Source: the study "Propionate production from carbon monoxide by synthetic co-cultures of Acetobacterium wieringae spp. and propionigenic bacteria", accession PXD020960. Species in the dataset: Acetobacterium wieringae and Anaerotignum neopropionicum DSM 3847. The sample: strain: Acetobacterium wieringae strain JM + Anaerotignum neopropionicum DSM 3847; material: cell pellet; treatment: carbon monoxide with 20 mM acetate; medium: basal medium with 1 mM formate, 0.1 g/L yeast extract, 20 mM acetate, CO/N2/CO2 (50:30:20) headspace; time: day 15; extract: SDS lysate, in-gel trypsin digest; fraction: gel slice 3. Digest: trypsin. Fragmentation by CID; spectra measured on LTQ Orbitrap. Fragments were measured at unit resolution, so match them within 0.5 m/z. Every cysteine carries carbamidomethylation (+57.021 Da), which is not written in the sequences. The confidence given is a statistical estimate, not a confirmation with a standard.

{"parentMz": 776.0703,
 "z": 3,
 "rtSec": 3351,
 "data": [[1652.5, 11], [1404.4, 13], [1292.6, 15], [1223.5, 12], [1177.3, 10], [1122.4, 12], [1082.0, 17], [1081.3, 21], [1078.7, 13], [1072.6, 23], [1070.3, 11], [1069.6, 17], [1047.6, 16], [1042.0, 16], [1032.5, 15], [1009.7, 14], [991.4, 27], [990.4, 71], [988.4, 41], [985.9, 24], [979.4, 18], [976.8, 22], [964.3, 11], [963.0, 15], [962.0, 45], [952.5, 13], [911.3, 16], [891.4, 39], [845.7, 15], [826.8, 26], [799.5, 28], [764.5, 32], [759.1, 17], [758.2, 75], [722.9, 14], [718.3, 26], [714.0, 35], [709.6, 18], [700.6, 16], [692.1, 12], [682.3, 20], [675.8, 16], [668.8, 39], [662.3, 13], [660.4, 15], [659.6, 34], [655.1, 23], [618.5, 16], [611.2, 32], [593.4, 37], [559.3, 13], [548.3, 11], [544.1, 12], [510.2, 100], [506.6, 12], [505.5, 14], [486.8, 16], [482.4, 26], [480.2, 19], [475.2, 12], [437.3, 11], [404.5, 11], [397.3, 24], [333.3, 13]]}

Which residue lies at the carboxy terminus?
It is lysine (K).

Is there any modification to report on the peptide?
No, none.

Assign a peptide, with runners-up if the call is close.
AVSVDDLVYCTIVDTGITASVK
How sure: 0.99

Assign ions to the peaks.
333.3 -> y3; 618.5 -> y6; 891.4 -> y9; 990.4 -> y10; 764.5 -> y14^2+; 985.9 -> y18^2+; 1078.7 -> y20^2+; 799.5 -> b8; 1122.4 -> b10; 1223.5 -> b11; 668.8 -> b12^2+; 718.3 -> b13^2+; 826.8 -> b15^2+; 911.3 -> b17^2+; 962.0 -> b18^2+; 682.3 -> b7-H2O; 659.6 -> b12-H2O^2+; 988.4 -> b19-H2O^2+; 991.4 -> y10 iso1

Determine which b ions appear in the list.
b8, b10, b11, b12, b13, b15, b17 and b18.